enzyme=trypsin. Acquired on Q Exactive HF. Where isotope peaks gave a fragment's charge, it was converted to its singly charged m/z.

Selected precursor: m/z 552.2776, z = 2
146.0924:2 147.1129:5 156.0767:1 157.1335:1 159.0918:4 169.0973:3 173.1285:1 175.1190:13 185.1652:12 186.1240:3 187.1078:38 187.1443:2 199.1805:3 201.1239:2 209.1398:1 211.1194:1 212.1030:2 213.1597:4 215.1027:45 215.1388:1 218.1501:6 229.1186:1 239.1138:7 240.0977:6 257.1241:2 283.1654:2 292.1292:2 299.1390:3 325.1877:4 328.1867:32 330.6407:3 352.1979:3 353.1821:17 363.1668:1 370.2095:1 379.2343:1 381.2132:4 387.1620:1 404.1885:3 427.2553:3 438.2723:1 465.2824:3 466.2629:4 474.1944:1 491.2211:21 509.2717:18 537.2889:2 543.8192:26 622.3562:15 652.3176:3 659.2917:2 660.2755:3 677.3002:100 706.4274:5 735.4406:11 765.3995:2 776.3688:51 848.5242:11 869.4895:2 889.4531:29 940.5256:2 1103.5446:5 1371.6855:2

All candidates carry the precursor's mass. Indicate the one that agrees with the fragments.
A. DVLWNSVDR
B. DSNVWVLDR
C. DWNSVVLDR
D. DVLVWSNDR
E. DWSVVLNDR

(D)
Matching the b and y ions to the spectrum gives 5 for A, 1 for B, 1 for C, 9 for D and 2 for E.

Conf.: very high, 99%
Marked peaks: 159.0918 -> immonium W; 175.1190 -> y1; 185.1652 -> int(VL-CO); 187.1078 -> a2; 213.1597 -> int(VL); 215.1027 -> b2; 328.1867 -> b3; 330.6407 -> y5-NH3++; 387.1620 -> y3-NH3; 404.1885 -> y3; 427.2553 -> b4; 474.1944 -> y4-NH3; 491.2211 -> y4; 659.2917 -> y5-H2O; 660.2755 -> y5-NH3; 677.3002 -> y5; 776.3688 -> y6; 889.4531 -> y7; 1103.5446 -> prec